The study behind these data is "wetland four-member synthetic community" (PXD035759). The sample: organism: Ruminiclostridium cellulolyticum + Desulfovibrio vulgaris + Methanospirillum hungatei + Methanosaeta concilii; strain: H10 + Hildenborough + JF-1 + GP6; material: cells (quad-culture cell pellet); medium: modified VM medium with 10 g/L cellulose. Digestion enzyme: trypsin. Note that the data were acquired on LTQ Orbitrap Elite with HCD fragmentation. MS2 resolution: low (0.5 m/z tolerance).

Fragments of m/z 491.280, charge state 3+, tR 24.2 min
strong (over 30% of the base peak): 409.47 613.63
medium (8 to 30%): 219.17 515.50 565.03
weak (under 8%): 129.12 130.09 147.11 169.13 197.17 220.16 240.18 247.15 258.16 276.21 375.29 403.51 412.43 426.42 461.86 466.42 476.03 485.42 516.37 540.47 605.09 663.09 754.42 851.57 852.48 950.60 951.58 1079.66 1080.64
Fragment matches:
613.63 y10^2
409.47 y10^3
219.17 a2
515.50 y8^2
565.03 y9^2
247.15 b2
147.11 y1
1079.66 b9-H2O
950.60 b8-H2O
476.03 b8-H2O^2
129.12 y1-H2O
258.16 y2-H2O
276.21 y2
540.47 b9-H2O^2
375.29 y3
Proposed peptides:
#1 FVPVLRQQEVEK [99%]
Mods: none; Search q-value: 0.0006; Stretches of unproven order: F1-V2, L5-E9